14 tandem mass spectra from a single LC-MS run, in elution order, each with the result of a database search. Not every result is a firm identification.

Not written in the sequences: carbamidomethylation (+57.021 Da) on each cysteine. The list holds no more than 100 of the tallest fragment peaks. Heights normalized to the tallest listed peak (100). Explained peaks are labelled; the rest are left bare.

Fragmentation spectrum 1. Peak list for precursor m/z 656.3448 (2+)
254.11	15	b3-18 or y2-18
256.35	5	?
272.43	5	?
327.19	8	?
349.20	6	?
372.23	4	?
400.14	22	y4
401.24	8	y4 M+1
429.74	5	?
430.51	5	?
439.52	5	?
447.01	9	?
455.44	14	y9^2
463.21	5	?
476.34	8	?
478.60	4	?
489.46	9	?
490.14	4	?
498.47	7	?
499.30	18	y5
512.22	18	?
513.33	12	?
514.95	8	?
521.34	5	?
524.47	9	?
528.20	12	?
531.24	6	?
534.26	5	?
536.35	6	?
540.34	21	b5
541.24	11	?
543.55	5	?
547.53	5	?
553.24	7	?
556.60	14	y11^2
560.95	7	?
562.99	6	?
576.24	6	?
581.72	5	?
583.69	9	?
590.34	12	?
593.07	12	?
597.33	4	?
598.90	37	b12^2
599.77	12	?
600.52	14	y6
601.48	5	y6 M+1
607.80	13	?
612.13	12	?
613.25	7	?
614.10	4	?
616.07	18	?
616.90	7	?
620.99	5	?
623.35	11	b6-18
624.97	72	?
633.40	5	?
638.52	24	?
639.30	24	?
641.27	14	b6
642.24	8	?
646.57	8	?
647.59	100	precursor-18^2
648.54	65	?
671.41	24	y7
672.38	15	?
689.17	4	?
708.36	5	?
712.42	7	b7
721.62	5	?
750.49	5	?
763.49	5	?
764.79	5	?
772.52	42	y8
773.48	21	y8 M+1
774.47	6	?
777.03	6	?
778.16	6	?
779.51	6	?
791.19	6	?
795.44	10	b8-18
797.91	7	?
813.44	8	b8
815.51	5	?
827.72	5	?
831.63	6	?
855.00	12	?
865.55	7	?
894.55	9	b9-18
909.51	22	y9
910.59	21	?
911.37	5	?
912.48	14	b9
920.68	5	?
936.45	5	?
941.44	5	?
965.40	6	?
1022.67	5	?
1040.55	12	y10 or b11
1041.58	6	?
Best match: VTAMHTATVGARP (confidence 0.99)
Explained intensity: 39%
Bond coverage: 8 of 12
Residues whose order the peaks leave open: V1-T2, A3-M4, G10-R12

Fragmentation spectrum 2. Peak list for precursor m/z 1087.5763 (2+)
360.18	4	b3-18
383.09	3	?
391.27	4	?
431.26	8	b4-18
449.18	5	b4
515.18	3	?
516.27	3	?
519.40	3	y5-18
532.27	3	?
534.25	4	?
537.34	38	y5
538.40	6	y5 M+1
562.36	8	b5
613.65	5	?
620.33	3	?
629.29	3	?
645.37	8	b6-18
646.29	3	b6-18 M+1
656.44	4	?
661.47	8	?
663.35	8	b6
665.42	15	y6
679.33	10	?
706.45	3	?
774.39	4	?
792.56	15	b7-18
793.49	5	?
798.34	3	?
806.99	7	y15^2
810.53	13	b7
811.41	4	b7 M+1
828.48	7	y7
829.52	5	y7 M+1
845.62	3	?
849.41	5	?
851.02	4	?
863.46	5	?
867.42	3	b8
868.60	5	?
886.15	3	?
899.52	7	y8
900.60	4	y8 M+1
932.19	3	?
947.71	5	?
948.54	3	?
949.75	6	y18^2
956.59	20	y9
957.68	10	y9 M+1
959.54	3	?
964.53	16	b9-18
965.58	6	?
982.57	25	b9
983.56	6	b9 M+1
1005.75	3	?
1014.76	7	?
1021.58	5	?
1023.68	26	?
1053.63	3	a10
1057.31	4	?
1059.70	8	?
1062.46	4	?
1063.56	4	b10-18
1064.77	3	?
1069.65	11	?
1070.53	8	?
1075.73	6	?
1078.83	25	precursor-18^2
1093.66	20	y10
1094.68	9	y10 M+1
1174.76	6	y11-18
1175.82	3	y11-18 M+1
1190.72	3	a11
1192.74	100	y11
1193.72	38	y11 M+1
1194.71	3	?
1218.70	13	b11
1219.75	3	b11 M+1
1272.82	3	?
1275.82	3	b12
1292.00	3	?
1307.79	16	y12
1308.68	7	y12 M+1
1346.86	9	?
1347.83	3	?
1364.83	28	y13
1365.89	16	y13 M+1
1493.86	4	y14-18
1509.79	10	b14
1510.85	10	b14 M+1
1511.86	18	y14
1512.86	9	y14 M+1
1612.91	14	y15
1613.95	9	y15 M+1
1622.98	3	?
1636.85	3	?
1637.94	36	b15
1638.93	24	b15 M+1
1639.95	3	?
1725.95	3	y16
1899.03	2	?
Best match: YITALTFGN[+0.9840]VHGAYKPGHVK (confidence 0.99)
Explained intensity: 75%
Bond coverage: 13 of 19
Residues whose order the peaks leave open: Y1-I2, T3-A4, P16-K20

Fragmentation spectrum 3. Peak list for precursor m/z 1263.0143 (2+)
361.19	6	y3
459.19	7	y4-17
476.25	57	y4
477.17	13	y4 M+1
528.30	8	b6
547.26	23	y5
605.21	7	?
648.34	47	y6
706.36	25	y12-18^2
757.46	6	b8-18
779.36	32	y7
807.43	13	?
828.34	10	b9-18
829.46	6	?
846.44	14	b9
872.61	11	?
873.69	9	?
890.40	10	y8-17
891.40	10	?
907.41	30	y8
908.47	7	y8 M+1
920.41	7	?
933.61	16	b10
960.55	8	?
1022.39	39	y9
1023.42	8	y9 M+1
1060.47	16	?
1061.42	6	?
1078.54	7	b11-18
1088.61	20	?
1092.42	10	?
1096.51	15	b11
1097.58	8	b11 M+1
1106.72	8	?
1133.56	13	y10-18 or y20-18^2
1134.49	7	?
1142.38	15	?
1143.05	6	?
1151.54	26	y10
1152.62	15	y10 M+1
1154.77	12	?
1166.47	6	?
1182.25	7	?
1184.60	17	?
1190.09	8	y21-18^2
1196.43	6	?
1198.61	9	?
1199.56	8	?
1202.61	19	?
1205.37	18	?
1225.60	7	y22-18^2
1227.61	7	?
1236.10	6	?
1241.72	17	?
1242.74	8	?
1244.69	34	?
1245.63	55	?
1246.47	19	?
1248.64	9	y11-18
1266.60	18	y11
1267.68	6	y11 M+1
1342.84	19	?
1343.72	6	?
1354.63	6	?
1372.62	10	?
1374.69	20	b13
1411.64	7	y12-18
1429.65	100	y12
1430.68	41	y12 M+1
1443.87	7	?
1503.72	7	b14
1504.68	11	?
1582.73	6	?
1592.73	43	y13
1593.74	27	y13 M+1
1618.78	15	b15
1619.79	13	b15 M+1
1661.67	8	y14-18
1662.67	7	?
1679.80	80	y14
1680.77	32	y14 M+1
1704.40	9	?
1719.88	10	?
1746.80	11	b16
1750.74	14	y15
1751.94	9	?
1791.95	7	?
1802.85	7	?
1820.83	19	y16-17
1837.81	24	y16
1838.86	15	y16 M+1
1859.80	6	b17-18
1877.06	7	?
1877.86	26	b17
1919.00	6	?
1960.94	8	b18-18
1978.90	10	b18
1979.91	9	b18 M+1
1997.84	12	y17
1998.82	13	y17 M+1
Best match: GAITGQCSASYYDEDQMTAN[+0.9840]GER (confidence 0.95)
Explained intensity: 66%
Bond coverage: 15 of 22
Residues whose order the peaks leave open: G1-Q6, G21-R23

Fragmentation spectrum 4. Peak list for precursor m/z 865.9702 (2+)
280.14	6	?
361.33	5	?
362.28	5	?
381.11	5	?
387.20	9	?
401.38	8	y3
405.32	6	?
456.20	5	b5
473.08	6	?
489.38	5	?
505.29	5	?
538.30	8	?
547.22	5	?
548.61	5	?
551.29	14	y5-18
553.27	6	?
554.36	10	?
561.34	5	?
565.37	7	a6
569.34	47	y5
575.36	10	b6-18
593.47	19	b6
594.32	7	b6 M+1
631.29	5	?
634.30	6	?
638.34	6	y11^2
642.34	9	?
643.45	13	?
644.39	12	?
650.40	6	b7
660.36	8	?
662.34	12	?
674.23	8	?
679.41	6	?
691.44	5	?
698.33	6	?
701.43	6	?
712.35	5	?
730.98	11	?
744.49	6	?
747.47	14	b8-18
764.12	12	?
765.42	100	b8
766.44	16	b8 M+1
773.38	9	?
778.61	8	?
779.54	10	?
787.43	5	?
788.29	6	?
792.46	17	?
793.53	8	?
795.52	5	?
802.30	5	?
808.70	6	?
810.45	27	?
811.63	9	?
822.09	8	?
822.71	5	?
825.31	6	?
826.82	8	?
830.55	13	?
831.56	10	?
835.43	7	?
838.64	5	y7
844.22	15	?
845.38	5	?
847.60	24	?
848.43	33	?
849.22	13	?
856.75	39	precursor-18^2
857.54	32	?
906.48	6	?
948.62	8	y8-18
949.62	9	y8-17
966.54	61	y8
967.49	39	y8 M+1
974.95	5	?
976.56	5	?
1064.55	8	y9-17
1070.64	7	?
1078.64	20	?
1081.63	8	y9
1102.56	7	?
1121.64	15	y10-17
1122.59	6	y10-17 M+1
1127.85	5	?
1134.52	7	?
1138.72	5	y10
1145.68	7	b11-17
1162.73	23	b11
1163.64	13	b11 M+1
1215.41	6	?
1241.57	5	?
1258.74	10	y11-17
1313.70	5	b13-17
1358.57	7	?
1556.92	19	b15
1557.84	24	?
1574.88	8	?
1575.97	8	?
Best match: GTLLAHGDQLRPAPER (confidence 0.99)
Explained intensity: 46%
Bond coverage: 8 of 15
Residues whose order the peaks leave open: G1-A5, L10-R11, P12-A13, P14-E15

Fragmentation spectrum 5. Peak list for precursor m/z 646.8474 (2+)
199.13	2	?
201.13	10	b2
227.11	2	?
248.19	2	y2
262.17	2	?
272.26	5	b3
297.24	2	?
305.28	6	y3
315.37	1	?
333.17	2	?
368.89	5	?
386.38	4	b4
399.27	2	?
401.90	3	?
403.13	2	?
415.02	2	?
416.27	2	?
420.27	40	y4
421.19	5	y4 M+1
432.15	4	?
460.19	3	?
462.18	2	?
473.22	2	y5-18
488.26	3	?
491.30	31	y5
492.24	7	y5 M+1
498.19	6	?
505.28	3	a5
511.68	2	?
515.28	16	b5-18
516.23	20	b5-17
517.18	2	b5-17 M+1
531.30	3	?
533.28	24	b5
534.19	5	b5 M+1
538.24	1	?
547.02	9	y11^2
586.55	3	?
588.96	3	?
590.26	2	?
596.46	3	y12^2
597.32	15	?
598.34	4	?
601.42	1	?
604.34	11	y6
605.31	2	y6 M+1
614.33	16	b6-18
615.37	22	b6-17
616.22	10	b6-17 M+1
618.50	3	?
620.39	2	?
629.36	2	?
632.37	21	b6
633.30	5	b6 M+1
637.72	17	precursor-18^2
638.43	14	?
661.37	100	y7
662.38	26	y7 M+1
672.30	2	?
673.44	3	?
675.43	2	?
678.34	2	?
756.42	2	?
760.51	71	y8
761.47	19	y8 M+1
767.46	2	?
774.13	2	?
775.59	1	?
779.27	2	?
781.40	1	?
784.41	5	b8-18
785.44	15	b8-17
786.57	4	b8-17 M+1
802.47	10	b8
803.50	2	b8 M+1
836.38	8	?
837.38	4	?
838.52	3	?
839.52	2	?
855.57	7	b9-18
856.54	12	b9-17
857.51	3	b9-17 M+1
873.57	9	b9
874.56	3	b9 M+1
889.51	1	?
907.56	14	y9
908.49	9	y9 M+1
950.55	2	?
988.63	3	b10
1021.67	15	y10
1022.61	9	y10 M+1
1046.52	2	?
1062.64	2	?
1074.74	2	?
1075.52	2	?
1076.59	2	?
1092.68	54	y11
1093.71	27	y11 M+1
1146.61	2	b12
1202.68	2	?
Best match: TVANFVGLAN[+0.9840]GTK (confidence 0.99)
Explained intensity: 83%
Bond coverage: 12 of 12
Residues whose order the peaks leave open: none

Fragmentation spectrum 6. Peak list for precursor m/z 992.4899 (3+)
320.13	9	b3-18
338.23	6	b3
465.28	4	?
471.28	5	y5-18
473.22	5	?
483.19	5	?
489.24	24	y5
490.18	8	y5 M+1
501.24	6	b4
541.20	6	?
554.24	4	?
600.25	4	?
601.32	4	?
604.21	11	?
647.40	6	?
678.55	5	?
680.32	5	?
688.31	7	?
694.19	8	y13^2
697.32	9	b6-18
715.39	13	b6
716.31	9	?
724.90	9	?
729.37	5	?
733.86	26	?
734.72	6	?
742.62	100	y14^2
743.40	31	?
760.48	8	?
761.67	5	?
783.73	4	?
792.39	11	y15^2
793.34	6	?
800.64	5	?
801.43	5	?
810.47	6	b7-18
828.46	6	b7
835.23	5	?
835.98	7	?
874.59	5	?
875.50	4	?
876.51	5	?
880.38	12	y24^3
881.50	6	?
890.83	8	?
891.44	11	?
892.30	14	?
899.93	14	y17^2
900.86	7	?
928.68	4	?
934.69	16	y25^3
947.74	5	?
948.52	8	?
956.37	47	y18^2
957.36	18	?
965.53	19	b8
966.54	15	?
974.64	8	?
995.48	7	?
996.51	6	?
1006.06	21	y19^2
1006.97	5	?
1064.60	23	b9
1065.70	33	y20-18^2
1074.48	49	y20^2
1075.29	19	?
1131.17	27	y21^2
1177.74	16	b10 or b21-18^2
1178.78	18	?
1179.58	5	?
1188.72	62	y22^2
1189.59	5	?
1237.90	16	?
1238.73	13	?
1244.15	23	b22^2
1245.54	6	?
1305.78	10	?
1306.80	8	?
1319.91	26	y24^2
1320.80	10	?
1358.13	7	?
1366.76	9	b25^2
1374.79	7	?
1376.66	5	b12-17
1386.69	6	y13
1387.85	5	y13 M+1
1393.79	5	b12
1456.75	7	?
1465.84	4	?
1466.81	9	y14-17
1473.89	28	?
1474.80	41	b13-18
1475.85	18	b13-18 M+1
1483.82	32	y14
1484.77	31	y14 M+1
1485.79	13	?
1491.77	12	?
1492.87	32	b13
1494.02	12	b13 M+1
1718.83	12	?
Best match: SSYYVDIHVIQ[+0.9840]SVPPSNVNRDDTGSPK (confidence 0.40); else SSYYVDIHVIQSVPPSNVN[+0.9840]RDDTGSPK (confidence 0.30); else SSYYVDIHVIQSVPPSN[+0.9840]VNRDDTGSPK (confidence 0.20)

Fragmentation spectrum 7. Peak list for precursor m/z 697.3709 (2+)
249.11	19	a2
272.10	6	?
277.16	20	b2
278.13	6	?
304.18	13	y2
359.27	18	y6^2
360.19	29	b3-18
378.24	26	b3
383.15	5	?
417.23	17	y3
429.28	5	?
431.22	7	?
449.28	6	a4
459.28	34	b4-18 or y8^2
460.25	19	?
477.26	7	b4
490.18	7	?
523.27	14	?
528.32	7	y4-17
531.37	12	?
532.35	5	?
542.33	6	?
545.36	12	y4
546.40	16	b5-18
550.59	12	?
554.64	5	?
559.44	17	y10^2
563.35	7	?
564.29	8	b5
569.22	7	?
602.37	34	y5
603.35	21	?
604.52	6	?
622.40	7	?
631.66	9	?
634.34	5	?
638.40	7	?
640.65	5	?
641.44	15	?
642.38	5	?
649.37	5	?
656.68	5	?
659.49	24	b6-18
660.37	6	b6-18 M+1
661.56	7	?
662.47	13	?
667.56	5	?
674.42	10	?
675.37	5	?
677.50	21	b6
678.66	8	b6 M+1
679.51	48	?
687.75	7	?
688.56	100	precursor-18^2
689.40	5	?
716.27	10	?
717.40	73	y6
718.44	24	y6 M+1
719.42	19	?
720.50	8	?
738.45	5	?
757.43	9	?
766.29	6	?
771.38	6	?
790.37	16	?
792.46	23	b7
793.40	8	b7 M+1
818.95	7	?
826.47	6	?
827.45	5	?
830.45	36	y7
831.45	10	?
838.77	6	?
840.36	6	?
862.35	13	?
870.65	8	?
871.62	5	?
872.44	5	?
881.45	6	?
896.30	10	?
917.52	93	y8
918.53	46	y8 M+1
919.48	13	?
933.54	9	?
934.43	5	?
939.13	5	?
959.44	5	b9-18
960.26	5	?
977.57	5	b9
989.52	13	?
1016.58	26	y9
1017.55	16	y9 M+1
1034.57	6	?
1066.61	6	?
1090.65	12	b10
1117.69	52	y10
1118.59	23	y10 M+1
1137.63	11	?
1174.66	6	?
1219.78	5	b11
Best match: LYTVSLDGQIER (confidence 0.99)
Explained intensity: 61%
Bond coverage: 10 of 11
Residues whose order the peaks leave open: L1-Y2

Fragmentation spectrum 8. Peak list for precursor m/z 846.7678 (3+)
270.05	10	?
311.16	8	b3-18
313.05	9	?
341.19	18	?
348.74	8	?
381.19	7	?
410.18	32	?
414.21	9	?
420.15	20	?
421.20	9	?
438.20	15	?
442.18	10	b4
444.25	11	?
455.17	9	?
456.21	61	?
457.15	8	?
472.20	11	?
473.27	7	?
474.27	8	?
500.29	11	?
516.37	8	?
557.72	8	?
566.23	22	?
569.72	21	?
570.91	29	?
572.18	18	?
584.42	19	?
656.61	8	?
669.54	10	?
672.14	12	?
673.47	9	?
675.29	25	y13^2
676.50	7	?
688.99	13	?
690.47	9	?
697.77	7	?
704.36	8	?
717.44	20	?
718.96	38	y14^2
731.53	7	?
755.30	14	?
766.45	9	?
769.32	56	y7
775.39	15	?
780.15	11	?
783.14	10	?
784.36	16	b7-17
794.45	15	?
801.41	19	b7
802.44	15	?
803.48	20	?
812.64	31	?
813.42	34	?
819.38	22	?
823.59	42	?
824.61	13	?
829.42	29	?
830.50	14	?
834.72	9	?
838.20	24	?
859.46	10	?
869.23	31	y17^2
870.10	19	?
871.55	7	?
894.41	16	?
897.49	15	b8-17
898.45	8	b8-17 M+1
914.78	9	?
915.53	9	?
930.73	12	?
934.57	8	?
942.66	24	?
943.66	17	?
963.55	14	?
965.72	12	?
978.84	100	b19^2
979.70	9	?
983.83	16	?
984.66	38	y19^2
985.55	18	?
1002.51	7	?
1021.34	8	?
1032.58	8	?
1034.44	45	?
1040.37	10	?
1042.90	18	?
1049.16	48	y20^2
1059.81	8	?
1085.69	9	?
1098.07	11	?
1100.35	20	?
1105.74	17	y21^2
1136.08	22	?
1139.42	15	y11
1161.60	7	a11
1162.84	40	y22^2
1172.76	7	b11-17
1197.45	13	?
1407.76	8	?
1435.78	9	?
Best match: LTNLETELSTSPLPESGQ[+0.9840]GIGHTR (confidence 0.85)
Explained intensity: 29%
Bond coverage: 10 of 23
Residues whose order the peaks leave open: L1-T2, T6-E7, L8-T10, P12-L13, P14-G17, Q18-G19, I20-R24

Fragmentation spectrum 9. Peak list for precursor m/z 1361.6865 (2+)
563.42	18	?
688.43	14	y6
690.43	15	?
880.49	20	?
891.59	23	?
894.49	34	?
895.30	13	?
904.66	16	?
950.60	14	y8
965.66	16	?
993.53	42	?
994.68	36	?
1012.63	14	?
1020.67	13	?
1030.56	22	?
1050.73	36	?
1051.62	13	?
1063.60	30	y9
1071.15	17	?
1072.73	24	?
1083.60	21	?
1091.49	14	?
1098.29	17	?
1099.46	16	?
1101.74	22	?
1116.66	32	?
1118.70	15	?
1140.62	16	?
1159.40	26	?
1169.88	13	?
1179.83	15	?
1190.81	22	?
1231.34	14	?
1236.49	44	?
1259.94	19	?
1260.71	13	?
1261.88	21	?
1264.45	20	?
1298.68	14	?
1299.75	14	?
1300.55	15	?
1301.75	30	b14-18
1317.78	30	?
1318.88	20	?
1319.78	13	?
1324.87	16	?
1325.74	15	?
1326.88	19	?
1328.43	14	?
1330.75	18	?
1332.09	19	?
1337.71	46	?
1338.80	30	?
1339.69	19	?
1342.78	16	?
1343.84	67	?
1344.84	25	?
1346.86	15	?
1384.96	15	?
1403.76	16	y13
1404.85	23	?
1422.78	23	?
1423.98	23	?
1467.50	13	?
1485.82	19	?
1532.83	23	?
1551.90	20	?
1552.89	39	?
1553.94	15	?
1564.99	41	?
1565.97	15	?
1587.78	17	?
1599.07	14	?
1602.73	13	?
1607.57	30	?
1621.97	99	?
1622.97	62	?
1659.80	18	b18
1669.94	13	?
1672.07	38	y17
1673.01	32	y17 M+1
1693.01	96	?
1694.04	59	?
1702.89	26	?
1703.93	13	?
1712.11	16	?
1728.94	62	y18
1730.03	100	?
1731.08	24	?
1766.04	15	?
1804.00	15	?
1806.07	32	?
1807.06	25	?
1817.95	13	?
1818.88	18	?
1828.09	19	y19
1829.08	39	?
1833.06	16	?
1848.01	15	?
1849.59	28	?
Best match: IHLESQ[+0.9840]GEVGPGGGPAGDLYVELTVAR (confidence 0.40)

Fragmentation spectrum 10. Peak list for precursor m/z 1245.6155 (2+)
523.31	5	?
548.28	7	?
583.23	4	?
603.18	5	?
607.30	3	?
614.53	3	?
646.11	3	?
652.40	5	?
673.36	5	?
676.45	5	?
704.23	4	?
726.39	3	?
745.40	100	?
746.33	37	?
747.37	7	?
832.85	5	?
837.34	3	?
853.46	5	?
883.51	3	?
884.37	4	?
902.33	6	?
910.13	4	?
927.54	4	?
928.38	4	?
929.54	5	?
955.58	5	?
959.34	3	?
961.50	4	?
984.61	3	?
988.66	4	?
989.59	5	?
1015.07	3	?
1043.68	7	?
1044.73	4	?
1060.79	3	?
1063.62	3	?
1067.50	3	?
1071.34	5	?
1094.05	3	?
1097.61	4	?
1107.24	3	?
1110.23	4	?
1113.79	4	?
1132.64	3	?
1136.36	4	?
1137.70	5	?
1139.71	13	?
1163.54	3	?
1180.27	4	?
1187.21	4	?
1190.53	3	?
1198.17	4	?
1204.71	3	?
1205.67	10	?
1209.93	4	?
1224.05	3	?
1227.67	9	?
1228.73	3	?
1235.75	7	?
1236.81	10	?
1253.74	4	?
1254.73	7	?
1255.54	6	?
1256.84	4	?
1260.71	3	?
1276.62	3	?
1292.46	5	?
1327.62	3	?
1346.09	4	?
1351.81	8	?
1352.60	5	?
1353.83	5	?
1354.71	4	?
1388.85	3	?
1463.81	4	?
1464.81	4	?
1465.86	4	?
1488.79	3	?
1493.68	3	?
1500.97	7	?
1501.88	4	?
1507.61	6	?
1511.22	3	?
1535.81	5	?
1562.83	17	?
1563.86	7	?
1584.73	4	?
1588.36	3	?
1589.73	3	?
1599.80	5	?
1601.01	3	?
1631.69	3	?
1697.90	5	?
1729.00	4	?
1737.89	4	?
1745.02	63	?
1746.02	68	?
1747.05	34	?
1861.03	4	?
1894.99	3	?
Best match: unassigned

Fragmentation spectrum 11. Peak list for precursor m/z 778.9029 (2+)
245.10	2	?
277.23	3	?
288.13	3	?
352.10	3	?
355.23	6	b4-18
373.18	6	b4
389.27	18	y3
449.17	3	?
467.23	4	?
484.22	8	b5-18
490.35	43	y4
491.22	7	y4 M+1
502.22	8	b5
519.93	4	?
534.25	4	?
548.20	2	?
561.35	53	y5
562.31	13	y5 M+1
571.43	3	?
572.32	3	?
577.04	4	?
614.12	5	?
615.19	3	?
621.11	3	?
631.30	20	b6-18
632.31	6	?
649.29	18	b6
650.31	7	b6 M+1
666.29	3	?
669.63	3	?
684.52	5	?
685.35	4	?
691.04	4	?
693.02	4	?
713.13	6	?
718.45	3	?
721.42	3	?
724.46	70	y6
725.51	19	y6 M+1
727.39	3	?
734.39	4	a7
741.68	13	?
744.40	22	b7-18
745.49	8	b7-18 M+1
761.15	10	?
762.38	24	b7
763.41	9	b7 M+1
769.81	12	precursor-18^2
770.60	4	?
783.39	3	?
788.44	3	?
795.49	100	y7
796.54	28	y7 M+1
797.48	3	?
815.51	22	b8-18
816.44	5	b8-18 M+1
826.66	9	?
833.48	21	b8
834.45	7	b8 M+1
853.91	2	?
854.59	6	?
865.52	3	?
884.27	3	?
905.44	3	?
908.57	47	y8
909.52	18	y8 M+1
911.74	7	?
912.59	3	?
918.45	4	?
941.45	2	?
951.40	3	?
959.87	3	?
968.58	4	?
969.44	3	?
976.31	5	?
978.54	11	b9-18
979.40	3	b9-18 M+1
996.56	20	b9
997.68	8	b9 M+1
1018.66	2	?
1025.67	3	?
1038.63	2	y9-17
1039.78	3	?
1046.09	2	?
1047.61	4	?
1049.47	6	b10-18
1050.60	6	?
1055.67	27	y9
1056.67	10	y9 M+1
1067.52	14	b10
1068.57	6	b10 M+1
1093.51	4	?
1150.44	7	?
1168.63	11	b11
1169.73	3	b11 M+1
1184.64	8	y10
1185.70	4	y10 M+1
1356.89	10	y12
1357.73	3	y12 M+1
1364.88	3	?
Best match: SLGDEFIAYATTLR (confidence 0.99)
Explained intensity: 78%
Bond coverage: 9 of 13
Residues whose order the peaks leave open: S1-L2, G3-D4, T12-R14

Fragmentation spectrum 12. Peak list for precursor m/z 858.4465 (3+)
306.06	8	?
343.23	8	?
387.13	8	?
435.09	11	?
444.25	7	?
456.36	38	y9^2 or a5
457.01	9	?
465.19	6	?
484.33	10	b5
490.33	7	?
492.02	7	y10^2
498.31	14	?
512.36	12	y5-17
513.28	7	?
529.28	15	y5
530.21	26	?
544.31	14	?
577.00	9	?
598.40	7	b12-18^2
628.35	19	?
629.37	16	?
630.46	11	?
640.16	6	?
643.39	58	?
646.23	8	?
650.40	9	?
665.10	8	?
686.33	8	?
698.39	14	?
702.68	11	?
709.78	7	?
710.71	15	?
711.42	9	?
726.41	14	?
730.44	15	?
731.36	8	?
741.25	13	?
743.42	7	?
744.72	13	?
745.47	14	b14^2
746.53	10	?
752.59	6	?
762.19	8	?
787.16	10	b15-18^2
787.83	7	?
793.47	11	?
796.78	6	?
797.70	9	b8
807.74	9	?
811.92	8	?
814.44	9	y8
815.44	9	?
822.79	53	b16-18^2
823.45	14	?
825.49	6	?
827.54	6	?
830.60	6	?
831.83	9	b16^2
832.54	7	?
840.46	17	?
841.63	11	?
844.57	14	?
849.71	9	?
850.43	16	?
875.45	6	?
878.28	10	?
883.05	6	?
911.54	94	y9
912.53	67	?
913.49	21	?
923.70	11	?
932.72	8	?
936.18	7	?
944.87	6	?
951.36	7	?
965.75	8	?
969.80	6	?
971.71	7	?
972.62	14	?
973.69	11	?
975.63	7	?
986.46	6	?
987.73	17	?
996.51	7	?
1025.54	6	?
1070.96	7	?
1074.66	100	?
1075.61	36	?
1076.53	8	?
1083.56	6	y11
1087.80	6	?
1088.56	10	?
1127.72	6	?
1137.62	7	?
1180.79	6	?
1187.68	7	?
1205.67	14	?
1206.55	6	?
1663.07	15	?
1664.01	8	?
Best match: AEALVLLSDVDSLYTAPPSTPGAER with an M+1 precursor (confidence 0.90)
Explained intensity: 22%
Bond coverage: 7 of 24
Residues whose order the peaks leave open: A1-V5, L6-S8, D9-Y14, P18-T20, P21-R25

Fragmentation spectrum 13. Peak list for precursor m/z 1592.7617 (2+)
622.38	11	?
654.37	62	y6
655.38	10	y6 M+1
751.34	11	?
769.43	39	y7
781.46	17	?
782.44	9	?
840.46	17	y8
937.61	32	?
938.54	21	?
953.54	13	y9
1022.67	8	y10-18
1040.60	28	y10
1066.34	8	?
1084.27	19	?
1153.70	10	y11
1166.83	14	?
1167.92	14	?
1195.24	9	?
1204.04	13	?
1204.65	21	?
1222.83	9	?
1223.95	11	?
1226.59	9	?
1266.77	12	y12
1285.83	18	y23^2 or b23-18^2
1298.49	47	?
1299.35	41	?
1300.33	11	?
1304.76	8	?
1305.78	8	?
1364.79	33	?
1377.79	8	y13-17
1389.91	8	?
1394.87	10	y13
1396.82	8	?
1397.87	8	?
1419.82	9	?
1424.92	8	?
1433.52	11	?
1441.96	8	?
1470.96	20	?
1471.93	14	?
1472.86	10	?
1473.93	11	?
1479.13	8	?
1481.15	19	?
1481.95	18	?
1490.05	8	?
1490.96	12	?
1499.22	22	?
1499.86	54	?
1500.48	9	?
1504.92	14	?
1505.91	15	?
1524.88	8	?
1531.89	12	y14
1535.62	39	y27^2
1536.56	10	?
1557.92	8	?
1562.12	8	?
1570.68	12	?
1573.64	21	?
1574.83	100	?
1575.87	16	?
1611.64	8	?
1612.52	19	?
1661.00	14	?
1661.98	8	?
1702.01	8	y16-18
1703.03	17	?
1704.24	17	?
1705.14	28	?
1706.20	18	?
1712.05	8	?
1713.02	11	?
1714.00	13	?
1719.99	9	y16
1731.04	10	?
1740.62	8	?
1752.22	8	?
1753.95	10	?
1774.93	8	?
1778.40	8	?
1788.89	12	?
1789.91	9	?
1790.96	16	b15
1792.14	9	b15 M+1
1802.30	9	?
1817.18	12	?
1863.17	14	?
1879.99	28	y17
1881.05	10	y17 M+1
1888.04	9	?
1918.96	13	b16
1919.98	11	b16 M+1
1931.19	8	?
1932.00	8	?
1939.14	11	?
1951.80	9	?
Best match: DLQEEYPIFGICMGHQLLSLAN[+0.9840]GADTYK (confidence 0.85)
Explained intensity: 25%
Bond coverage: 12 of 27
Residues whose order the peaks leave open: L2-I11, M13-G14, G23-K28

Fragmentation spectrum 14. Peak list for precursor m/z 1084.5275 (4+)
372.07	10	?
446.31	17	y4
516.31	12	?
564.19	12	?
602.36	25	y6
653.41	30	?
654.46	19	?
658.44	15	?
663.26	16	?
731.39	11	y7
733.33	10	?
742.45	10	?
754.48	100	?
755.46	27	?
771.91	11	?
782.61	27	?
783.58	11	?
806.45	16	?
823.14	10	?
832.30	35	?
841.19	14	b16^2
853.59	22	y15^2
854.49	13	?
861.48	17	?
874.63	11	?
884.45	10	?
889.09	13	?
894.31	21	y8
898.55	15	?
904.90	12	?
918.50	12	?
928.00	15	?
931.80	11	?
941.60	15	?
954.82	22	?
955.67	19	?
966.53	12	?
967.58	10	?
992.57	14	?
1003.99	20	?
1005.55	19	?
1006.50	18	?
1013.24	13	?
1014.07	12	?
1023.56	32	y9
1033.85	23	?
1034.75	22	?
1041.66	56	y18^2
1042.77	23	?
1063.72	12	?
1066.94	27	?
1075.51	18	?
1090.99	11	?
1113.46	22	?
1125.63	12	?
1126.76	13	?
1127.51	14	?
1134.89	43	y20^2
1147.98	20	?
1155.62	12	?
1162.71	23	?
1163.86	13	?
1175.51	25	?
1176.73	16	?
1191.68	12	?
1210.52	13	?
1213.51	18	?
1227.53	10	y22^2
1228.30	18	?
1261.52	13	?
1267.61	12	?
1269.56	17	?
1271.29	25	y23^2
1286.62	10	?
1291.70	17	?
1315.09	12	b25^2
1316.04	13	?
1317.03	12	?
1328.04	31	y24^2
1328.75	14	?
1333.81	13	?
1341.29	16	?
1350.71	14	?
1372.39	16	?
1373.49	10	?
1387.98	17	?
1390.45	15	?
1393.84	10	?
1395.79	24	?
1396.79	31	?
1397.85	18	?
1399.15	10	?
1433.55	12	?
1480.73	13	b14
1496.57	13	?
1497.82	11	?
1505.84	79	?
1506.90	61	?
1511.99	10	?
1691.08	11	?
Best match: VVDIMQEATHGGELTVISDAVSCSEGFVHELEYEGVTGIR with an M+1 precursor (confidence 0.85)
Explained intensity: 18%
Bond coverage: 12 of 39
Residues whose order the peaks leave open: V1-L14, T15-V16, D19-A20, V21-S22, C23-E25, G26-L31, G35-V36, T37-R40

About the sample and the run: The material is from Cutibacterium granulosum DSM 20700. Protein digestion was performed with trypsin. MS instrument: Orbitrap Fusion Lumos | fragmentation: CID. Expect fragment mass errors of up to 0.5 m/z.